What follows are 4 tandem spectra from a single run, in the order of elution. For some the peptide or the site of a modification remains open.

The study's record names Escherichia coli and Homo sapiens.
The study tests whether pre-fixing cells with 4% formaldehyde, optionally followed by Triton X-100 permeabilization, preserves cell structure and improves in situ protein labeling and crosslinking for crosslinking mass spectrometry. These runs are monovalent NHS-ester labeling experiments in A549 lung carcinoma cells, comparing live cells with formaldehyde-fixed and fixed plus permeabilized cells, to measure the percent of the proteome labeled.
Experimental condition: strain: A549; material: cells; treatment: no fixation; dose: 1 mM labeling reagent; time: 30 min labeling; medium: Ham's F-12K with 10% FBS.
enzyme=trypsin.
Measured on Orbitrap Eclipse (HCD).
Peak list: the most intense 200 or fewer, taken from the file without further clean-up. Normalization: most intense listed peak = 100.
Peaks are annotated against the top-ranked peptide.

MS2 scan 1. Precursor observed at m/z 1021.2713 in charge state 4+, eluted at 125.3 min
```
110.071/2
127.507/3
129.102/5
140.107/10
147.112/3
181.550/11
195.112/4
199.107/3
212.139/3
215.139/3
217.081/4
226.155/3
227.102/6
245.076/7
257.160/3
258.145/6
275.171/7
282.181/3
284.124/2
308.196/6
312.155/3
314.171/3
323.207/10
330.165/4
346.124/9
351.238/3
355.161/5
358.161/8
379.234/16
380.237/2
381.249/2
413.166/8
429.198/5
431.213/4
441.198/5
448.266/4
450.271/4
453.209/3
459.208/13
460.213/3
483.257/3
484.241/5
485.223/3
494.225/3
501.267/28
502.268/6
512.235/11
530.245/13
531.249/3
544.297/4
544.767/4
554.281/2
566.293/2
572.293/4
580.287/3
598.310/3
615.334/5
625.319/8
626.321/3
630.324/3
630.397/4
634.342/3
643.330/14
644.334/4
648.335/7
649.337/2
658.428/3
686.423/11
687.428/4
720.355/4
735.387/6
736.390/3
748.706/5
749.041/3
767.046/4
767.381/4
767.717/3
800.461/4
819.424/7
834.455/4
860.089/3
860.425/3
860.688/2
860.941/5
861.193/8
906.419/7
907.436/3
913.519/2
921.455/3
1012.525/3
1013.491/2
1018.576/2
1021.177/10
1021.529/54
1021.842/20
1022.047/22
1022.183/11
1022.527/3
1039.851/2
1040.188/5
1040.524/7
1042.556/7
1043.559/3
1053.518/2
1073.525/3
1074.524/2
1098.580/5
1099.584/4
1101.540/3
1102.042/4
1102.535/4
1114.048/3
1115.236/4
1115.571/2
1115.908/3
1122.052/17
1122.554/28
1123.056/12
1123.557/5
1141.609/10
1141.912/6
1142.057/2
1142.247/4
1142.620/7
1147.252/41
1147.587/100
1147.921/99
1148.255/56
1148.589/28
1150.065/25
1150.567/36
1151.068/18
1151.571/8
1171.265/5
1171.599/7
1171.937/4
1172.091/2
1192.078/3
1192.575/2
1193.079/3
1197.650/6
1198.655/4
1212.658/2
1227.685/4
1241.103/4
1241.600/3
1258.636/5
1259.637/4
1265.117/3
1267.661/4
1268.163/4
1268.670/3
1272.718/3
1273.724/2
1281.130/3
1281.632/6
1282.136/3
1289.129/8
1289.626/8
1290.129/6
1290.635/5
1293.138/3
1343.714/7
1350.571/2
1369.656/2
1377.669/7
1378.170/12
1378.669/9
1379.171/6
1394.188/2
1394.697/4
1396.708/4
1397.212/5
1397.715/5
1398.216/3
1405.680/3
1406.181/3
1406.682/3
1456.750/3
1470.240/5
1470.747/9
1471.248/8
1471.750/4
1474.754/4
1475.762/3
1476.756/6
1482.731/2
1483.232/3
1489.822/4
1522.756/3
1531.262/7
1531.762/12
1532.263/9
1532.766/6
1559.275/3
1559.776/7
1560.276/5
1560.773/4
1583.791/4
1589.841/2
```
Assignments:
147.112  y1 +K
275.171  y2 +Q
501.267  y4 +PE
648.335  y5 +F
906.419  y7 +EE
1073.525  y18²⁺
1122.052  y19²⁺ +P
1377.669  y24²⁺
1482.731  y26²⁺ +PL
1531.262  y27²⁺ +P
1147.252  y30³⁺ +PPK[+56.0262]
215.139  b2 +LT
330.165  b3 +D
459.208  b4 +E
572.293  b5 +L
643.330  b6 +A
129.102  y1-H2O
257.160  y2-H2O
258.145  y2-NH3
483.257  y4-H2O
484.241  y4-NH3
630.324  y5-H2O
1522.756  y27-NH3²⁺
312.155  b3-H2O
441.198  b4-H2O
554.281  b5-H2O
625.319  b6-H2O
819.424  b8-H2O
1197.650  b11-H2O
431.213  a4
544.297  a5
615.334  a6
282.181  internal-LAP
284.124  internal-PEG
308.196  internal-PPL
314.171  internal-ELA
346.124  internal-TDE
355.161  internal-PEQ
358.161  internal-DEL
379.234  internal-PPK[+56.0262]
413.166  internal-PEGE
429.198  internal-DELA
448.266  internal-PPPR
450.271  internal-APPK[+56.0262]
512.235  internal-PEGEV
686.423  internal-PPK[+56.0262]PPL
380.237  internal-PPK[+56.0262] iso1
460.213  b4 iso1
502.268  y4 iso1
626.321  b6-H2O iso1
644.334  b6 iso1
649.337  y5 iso1
687.428  internal-PPK[+56.0262]PPL iso1
1122.554  y19²⁺ iso1
1123.056  y19²⁺ iso2
1123.557  y19²⁺ iso3
1147.587  y30³⁺ iso1
1147.921  y30³⁺ iso2
1148.255  y30³⁺ iso3
1198.655  b11-H2O iso1
1378.170  y24²⁺ iso1
1378.669  y24²⁺ iso2
1379.171  y24²⁺ iso3
1483.232  y26²⁺ iso1
1531.762  y27²⁺ iso1
1532.263  y27²⁺ iso2
1532.766  y27²⁺ iso3
ID: LTDELAPPK[+56.0262]PPLPEGEVPPPRPPPPEEKDEEFPEQK (outside chance, 25%); alternatively LTDELAPPKPPLPEGEVPPPRPPPPEEK[+56.0262]DEEFPEQK (outside chance, 5%)
These differ only in where the modification sits.

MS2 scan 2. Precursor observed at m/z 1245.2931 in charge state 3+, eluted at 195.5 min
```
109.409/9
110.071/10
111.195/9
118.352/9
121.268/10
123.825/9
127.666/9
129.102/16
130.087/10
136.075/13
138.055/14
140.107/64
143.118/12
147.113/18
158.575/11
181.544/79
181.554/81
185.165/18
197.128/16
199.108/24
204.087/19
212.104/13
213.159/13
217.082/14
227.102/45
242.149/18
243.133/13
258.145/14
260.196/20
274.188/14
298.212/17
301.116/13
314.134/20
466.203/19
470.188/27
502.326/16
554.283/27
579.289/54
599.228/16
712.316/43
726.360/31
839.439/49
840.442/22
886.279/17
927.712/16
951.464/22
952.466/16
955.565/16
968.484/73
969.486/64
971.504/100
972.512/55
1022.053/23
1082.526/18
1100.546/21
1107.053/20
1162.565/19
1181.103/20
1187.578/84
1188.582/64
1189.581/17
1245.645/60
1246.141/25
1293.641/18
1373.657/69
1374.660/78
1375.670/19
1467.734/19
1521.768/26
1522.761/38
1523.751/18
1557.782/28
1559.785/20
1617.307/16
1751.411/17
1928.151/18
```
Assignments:
147.113  y1 +K
260.196  y2 +I
502.326  y4 +EL
971.504  y8
1100.546  y9 +E
1187.578  y10 +S
1373.657  y11 +W
1557.782  y12 +K[+56.0262]
466.203  b4
579.289  b5 +L
726.360  b6 +F
839.439  b7 +L
968.484  b8 +E
1293.641  b11 +PEV
1521.768  b13 +LD
129.102  y1-H2O
130.087  y1-NH3
1082.526  y9-H2O
951.464  b8-NH3
185.165  internal-VL-CO
199.108  internal-EP-CO
212.104  internal-PN
213.159  internal-VL
217.082  internal-ES
227.102  internal-EP
242.149  internal-QL
243.133  internal-LE
298.212  internal-LK[+56.0262]
314.134  internal-PES
470.188  internal-EPNE
554.283  internal-PEVLD
599.228  internal-PNEEE
712.316  internal-PNEEEL
110.071  imm(H)
840.442  b7 iso1
952.466  b8-NH3 iso1
969.486  b8 iso1
972.512  y8 iso1
1188.582  y10 iso1
1189.581  y10 iso2
1374.660  y11 iso1
1375.670  y11 iso2
1522.761  b13 iso1
1523.751  b13 iso2
ID: EAHQLFLEPEVLDPESVELK[+56.0262]WSEPNEEELIK via the M+1 peak (probable, 90%)
Taxon: Homo sapiens

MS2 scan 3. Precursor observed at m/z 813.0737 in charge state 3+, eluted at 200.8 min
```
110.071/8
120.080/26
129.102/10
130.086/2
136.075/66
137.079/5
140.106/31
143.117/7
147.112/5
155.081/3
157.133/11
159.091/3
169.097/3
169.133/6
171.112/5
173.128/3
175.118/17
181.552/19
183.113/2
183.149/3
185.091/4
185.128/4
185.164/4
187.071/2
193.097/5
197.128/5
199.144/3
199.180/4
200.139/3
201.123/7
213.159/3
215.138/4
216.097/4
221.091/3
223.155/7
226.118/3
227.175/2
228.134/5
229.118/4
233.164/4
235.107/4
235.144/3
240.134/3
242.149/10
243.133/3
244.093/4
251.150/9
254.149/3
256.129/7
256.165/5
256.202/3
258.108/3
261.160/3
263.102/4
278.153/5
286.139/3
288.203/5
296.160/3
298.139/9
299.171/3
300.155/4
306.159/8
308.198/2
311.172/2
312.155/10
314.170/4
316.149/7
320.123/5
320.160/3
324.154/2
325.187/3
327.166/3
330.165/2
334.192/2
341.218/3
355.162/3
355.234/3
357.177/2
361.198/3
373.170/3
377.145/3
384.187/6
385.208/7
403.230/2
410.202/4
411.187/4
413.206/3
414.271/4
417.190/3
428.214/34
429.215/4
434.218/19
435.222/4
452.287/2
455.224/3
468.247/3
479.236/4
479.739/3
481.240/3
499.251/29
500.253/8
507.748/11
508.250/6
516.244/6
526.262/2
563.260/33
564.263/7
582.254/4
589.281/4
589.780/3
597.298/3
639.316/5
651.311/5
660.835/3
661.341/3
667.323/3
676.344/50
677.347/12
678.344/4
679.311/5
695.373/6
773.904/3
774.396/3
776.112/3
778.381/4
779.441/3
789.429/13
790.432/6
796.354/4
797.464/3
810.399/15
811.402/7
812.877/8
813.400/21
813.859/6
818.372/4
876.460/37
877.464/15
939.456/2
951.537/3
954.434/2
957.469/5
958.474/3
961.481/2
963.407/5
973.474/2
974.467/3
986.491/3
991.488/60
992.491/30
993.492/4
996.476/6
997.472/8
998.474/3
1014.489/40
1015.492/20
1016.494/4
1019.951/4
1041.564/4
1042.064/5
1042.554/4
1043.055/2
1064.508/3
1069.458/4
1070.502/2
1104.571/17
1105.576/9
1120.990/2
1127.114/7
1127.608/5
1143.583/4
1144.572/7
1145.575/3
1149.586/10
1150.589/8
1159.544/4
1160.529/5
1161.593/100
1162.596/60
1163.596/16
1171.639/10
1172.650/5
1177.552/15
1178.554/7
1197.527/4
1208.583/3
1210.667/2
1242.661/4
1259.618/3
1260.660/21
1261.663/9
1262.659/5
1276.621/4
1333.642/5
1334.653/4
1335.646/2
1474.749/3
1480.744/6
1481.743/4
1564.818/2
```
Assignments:
175.118  y1 +R
306.159  y2 +M
434.218  y3 +Q
563.260  y4 +E
676.344  y5 +L
789.429  y6 +I
876.460  y7 +S
991.488  y8 +D
1104.571  y9 +I
1161.593  y10 +G
1260.660  y11 +V
1480.744  y13 +GY
244.093  b2 +NE
428.214  b3 +K[+56.0262]
499.251  b4 +A
695.373  b6 +PV
810.399  b7 +D
957.469  b8 +F
479.236  b8²⁺
1014.489  b9 +G
507.748  b9²⁺
1177.552  b10 +Y
589.281  b10²⁺
1276.621  b11 +V
1333.642  b12 +G
667.323  b12²⁺
417.190  y3-NH3
330.165  y5-NH3²⁺
973.474  y8-H2O
974.467  y8-NH3
1143.583  y10-H2O
1144.572  y10-NH3
1242.661  y11-H2O
410.202  b3-H2O
411.187  b3-NH3
481.240  b4-H2O
939.456  b8-H2O
996.476  b9-H2O
1159.544  b10-H2O
1160.529  b10-NH3
216.097  a2
986.491  a9
143.117  internal-GI-CO
169.097  internal-AP
169.133  internal-PV-CO
171.112  internal-GI
173.128  internal-SI-CO
183.113  internal-SI-H2O
193.097  internal-GY-CO
197.128  internal-PV
199.180  internal-IL-CO
201.123  internal-SI
215.138  internal-LE-CO
221.091  internal-GY
227.175  internal-IL
229.118  internal-ID
235.107  internal-DF-CO
243.133  internal-LE
256.165  internal-K[+56.0262]A
258.108  internal-EQ
263.102  internal-DF
286.139  internal-GID
296.160  internal-EK[+56.0262]-H2O
298.139  internal-IDS-H2O
312.155  internal-PVD
314.170  internal-EK[+56.0262]
316.149  internal-IDS
320.123  internal-DFG
320.160  internal-GYV
373.170  internal-GIDS
385.208  internal-EK[+56.0262]A
452.287  internal-K[+56.0262]APV
516.244  internal-PVDFG
679.311  internal-PVDFGY
120.080  imm(F)
136.075  imm(Y)
137.079  imm(Y) iso1
429.215  b3 iso1
435.222  y3 iso1
479.739  b8²⁺ iso1
500.253  b4 iso1
508.250  b9²⁺ iso1
564.263  y4 iso1
589.780  b10²⁺ iso1
677.347  y5 iso1
678.344  y5 iso2
790.432  y6 iso1
811.402  b7 iso1
877.464  y7 iso1
958.474  b8 iso1
992.491  y8 iso1
993.492  y8 iso2
1015.492  b9 iso1
1016.494  b9 iso2
1105.576  y9 iso1
1145.575  y10-NH3 iso1
1162.596  y10 iso1
1163.596  y10 iso2
1178.554  b10 iso1
1261.663  y11 iso1
1262.659  y11 iso2
1334.653  b12 iso1
1335.646  b12 iso2
1481.743  y13 iso1
ID: NEK[+56.0262]APVDFGYVGIDSILEQMR (favoured, 80%)

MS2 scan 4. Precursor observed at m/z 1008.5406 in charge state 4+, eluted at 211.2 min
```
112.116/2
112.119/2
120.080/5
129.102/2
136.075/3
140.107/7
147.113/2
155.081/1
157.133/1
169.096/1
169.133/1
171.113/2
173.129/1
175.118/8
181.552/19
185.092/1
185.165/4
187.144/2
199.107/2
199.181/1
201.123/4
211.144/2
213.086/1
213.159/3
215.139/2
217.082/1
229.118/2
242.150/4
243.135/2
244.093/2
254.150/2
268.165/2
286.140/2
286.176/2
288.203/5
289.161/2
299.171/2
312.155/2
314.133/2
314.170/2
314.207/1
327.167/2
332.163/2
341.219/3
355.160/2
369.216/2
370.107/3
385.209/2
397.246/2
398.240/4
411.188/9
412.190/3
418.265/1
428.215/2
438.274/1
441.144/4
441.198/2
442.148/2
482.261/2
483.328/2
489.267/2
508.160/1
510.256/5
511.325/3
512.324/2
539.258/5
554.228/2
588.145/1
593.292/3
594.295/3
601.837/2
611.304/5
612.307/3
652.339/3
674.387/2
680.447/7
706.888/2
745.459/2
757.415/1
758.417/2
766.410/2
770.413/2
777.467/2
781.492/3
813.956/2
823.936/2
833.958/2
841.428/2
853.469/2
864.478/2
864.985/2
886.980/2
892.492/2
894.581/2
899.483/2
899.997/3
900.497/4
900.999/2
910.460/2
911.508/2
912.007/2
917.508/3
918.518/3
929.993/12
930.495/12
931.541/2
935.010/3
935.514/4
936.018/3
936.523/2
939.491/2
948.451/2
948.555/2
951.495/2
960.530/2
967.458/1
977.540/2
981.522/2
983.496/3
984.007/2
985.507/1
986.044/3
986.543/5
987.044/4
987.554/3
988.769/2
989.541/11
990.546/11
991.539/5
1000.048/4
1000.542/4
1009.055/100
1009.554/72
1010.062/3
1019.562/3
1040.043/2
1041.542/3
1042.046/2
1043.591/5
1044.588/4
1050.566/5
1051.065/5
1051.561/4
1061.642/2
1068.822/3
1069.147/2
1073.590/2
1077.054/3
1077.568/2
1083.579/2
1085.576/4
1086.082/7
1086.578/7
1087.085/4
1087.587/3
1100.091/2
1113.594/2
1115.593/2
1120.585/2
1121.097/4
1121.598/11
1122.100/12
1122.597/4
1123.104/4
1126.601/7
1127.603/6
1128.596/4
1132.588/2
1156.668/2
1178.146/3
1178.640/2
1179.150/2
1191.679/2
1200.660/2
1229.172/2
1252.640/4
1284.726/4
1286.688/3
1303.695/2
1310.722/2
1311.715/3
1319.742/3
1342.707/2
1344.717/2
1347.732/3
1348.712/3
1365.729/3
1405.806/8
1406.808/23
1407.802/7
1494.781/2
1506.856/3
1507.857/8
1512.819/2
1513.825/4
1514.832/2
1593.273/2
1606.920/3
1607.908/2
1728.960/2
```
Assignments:
175.118  y1 +R
777.467  y7
892.492  y8 +D
989.541  y9 +P
1126.601  y10 +H
1311.715  y11 +K[+57.0215]
706.888  y12²⁺ +T
1513.825  y13 +T
757.415  y13²⁺
813.956  y14²⁺ +L
864.478  y15²⁺ +T
899.997  y16²⁺ +A
935.514  y17²⁺ +A
986.044  y18²⁺ +T
1050.566  y19²⁺ +E
1086.082  y20²⁺ +A
1121.598  y21²⁺ +A
1178.146  y22²⁺ +L
1342.707  y25²⁺ +LDT
213.159  b2 +VI
341.219  b3 +Q
398.240  b4 +G
511.325  b5 +L
674.387  b6 +Y
917.508  b9 +SGV
1347.732  b13
1085.576  b31³⁺
977.540  y18-NH3²⁺
1041.542  y19-H2O²⁺
1077.054  y20-H2O²⁺
900.497  b9-NH3
1200.660  b12-H2O
1512.819  b29-H2O²⁺
185.165  a2
483.328  a5
268.165  internal-TLA-H2O
286.176  internal-TLA
299.171  internal-IQG
385.209  internal-LAAE
136.075  imm(Y)
512.324  b5 iso1
864.985  y15²⁺ iso1
918.518  b9 iso1
936.018  y17²⁺ iso1
936.523  y17²⁺ iso2
986.543  y18²⁺ iso1
987.044  y18²⁺ iso2
987.554  y18²⁺ iso3
990.546  y9 iso1
1042.046  y19-H2O²⁺ iso1
1051.065  y19²⁺ iso1
1051.561  y19²⁺ iso2
1086.578  y20²⁺ iso1
1087.085  y20²⁺ iso2
1087.587  y20²⁺ iso3
1122.100  y21²⁺ iso1
1122.597  y21²⁺ iso2
1123.104  y21²⁺ iso3
1127.603  y10 iso1
1128.596  y10 iso2
1178.640  y22²⁺ iso1
1179.150  y22²⁺ iso2
1514.832  y13 iso1
ID: VIQGLYSGVTTVELDTLAAETAATLTTK[+57.0215]HPDYAILAAR (probable, 90%)
Error: +1.7 ppm
Taxon: Homo sapiens